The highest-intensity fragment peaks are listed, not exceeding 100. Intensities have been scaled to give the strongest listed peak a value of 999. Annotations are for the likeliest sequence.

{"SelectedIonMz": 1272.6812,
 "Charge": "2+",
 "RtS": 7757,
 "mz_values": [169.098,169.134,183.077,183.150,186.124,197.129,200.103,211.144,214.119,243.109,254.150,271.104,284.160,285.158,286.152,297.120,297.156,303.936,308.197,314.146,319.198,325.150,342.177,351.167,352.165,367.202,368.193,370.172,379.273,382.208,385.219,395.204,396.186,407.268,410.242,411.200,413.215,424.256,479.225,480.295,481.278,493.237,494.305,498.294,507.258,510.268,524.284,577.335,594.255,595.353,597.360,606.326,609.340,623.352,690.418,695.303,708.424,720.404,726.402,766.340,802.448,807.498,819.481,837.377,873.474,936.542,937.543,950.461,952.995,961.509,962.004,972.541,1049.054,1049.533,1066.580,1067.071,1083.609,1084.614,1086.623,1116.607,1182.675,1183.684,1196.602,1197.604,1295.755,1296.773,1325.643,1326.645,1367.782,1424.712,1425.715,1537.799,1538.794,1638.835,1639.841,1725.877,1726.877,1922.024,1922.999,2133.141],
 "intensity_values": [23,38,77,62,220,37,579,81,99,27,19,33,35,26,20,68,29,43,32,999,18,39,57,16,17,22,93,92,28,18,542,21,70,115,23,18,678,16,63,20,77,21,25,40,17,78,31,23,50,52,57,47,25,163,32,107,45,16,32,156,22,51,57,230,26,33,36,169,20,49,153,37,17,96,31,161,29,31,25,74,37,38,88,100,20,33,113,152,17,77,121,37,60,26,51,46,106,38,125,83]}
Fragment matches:
y3: 319.198
y4: 479.225
y5: 594.255
y6: 695.303
y7: 766.340
y8: 837.377
y9: 950.461
y10: 1049.533
y11: 1196.602
y12: 1325.643
y13: 1424.712
y14: 1537.799
y15: 1638.835
y16: 1725.877
y18++: 961.509
b2: 200.103
b3: 314.146
b4: 413.215
b5: 510.268
b6: 623.352
b7: 720.404
y18-NH3++: 952.995
b2-NH3: 183.077
b3-NH3: 297.120
b4-H2O: 395.204
b4-NH3: 396.186
b5-NH3: 493.237
b6-NH3: 606.326
b8-NH3: 802.448
a3: 286.152
a4: 385.219
a6: 595.353
int VP-CO: 169.134
int PL-CO: 183.150
int NV-CO: 186.124
int VP: 197.129
int PL: 211.144
int NV: 214.119
int QN: 243.109
int PVS: 284.160
int PLP: 308.197
int QNV: 342.177
int VPLP: 407.268
int NVPL: 424.256
int PVSTL: 498.294
int PVSTLV: 597.360
y11 13C: 1197.604
y12 13C: 1326.645
y13 13C: 1425.715
y14 13C: 1538.794
Putative peptide: AQNVPLPVSTLVEFVIAATDC(cam)TAK
Confidence in the match: 90%
PTMs: carbamidomethylation on C21; Molecular formula: C113H186N28O36S; Monoisotopic mass: 2543.3305 Da; Bonds covered: 20 of 23; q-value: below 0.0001; Source protein: Alpha-2-HS-glycoprotein (Ahsg, P29699); Protein's organism: Mus musculus; Neutral mass: 2543.348 Da

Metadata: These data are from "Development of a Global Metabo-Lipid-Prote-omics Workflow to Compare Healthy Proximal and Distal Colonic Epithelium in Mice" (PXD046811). The sample was obtained from Mus musculus. MTBE/MeOH/NH4Cl extraction; protein pellet lysed in urea, reduced, alkylated, trypsin digested, C18 desalted; nanoLC Q Exactive HF-X, DDA, positive mode. Conditions of this sample: genotype: wild type; health: healthy. The peptides come from proteins digested with trypsin. These are HCD spectra acquired on Q Exactive HF-X.